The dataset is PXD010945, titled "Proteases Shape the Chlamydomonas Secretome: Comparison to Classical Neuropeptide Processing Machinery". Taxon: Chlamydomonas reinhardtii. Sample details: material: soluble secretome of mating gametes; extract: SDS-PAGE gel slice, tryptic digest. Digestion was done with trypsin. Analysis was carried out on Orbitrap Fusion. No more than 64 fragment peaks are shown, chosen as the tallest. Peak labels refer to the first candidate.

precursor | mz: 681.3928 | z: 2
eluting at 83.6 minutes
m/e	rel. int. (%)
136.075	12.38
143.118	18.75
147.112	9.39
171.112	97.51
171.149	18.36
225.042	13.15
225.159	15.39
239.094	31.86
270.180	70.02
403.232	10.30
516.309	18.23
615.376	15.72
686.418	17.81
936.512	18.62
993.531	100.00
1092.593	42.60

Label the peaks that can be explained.
y1 +K (147.112) | y4 +QGA (403.232) | y5 +L (516.309) | y6 +V (615.376) | y7 +A (686.418) | y9 +SY (936.512) | y10 +G (993.531) | y11 +V (1092.593) | b2 +VA (171.112) | b3 +V (270.180) | a2 (143.118) | imm. Y (136.075)

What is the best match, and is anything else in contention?
VAVVGSYAVLQGAK
Reliability: 99%
Runners-up: -

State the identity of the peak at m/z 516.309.
The signal at m/z 516.309 is annotated y5: the last 5 residues (LQGAK), charge 1+.

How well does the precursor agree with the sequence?
Compared with the calculated m/z (681.3930), the error amounts to -0.3 ppm.

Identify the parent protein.
PKD/REJ-like domain-containing protein (CHLRE_14g625600v5, A0A2K3CYA4), residues 1729 to 1742.

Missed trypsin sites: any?
No site was missed.